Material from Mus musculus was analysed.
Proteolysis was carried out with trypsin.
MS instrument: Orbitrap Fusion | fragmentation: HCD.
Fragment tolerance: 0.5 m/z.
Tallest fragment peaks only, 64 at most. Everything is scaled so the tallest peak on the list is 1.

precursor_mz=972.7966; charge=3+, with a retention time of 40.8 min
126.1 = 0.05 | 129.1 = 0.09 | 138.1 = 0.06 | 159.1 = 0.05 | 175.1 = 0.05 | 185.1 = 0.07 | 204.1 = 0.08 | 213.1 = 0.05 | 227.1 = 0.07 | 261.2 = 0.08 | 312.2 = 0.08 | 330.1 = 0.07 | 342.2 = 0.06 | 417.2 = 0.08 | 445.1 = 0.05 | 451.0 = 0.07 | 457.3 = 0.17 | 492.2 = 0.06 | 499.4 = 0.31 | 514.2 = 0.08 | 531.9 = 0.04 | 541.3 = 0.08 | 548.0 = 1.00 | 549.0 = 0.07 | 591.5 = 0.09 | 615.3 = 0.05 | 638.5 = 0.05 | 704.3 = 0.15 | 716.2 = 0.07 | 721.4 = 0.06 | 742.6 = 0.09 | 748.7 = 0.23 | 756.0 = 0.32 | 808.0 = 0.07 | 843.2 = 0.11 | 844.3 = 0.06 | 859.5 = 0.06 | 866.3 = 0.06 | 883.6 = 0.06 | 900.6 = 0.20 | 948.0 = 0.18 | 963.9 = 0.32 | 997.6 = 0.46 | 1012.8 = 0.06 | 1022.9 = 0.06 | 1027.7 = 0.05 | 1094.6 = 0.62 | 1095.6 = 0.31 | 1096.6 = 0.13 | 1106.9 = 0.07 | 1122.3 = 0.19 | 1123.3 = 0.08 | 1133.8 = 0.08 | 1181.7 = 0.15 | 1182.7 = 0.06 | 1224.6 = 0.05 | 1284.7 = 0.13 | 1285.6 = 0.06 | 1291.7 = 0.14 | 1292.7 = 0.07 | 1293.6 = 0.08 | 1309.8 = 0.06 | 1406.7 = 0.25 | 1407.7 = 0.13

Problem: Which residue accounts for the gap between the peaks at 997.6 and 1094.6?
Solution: The gap is 97.0, which matches proline (P), residue mass 97.1.

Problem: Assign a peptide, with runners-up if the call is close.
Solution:
1. VIKEAYSGCSGPVDPECSPPPSTSAPVNK | 99%

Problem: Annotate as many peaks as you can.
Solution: 548.0 = y11++ | 1094.6 = y11 | 997.6 = y10 | 756.0 = y15++ | 499.4 = y10++ | 1406.7 = b14 | 900.6 = y9 | 457.3 = y4 | 1181.7 = y12 | 1291.7 = b13 | 1407.7 = b14 isotope | 1284.7 = y13 | 129.1 = y1-H2O | 591.5 = y12++ | 261.2 = y2 | 541.3 = b5 | 451.0 = y9++ | 185.1 = a2 | 1292.7 = b13 isotope | 808.0 = b16-H2O++ | 1285.6 = y13 isotope | 1182.7 = y12 isotope | 859.5 = b17-H2O++ | 342.2 = y3-H2O | 213.1 = b2 | 615.3 = y6

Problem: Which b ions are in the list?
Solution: b2, b5, b13 and b14.